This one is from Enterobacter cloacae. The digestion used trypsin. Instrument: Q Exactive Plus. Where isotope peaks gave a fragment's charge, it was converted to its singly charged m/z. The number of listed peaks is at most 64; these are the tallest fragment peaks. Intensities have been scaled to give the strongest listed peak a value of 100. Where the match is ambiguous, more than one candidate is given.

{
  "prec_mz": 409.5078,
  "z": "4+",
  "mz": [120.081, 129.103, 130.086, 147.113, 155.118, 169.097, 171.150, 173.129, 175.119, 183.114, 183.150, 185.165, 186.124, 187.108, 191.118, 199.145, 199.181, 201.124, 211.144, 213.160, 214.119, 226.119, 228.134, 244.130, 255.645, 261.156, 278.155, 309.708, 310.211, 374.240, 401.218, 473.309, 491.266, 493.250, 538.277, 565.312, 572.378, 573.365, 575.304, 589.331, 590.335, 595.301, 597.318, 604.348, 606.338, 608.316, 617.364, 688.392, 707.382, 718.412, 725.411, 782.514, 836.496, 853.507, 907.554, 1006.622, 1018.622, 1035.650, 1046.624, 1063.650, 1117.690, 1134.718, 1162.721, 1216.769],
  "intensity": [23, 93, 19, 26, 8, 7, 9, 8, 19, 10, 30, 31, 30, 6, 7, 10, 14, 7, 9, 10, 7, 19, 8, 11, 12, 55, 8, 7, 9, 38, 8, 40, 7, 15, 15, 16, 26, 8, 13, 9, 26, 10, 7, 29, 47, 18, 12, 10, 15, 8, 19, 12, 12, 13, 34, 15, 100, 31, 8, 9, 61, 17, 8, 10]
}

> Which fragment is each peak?
147.113: y1 +K, 261.156: y2 +N, 374.240: y3 +I, 473.309: y4 +V, 572.378: y5 +V, 782.514: y7 +PI, 278.155: b5^2, 725.411: b7 +GL, 853.507: b8 +K, 1063.650: b10 +PI, 1162.721: b11 +V, 129.103: y1-H2O, 130.086: y1-NH3, 244.130: y2-NH3, 183.114: b2-NH3, 401.218: b4-NH3, 538.277: b5-NH3, 595.301: b6-NH3, 1046.624: b10-NH3, 1035.650: a10, 1134.718: a11, 310.211: internal PIV, 120.081: imm F

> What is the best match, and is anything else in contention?
KAFAHGLKPIVVINK
How sure: very strong, 99%